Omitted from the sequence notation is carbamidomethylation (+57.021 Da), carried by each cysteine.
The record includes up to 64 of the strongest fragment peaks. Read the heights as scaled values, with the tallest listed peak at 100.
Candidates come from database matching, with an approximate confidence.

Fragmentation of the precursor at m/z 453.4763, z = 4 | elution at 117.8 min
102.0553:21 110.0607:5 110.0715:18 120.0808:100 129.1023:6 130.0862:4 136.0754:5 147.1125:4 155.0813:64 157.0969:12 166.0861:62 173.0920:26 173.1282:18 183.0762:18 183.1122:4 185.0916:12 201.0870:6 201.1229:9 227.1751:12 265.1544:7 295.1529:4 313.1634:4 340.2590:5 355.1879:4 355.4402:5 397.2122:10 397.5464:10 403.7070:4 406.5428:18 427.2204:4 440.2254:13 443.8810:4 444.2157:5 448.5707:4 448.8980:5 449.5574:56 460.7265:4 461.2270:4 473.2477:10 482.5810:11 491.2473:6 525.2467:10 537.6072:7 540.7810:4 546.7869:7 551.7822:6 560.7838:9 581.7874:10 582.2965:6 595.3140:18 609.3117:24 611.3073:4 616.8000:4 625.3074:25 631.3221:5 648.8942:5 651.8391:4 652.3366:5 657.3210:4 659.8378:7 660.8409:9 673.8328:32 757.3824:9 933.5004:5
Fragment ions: 102.0553: a1; 110.0715: H immonium; 120.0808: F immonium; 166.0861: y1; 173.0920: a2; 183.0762: b2-H2O; 201.0870: b2; 265.1544: y2; 427.2204: int(PSIE); 537.6072: y13 3+; 657.3210: y10 2+; 757.3824: y12 2+; 933.5004: y7
What it could be:
  EAPSIENHFRVHEVF [90%]
Modified residues: none | Calculated monoisotopic mass: 1809.8798 Da | Mass error: -2.1 ppm | Bonds covered: 6 of 14

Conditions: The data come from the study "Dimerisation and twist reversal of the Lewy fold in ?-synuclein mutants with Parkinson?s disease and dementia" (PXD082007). The specimen is from Homo sapiens. Recorded for this sample: material: brain; extract: sarkosyl-insoluble fraction; clinical group: Parkinson's disease; method: label-free LC-MS/MS, Q Exactive Plus. The protease here was trypsin. Fragmentation type: HCD.